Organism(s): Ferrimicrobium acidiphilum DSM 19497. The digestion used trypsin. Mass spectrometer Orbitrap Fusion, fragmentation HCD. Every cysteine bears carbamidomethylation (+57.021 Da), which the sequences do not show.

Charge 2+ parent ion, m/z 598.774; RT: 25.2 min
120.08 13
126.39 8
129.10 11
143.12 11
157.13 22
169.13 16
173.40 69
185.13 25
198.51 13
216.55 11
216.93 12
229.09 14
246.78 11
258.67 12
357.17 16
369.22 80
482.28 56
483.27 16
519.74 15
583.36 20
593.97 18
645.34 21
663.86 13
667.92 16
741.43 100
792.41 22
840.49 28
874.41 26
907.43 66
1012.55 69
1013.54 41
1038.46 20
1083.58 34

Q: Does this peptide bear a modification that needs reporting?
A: Modifications to report: none.

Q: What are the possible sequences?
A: ASMDFYPHTK - confident

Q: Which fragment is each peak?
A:
120.08 F immonium
129.10 y1-H2O
482.28 y4
519.74 y8^2+
645.34 y5
792.41 y6
907.43 y7
1038.46 y8

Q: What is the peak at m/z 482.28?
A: The peak at m/z 482.28 is y4: the last 4 residues (PHTK), charge 1+.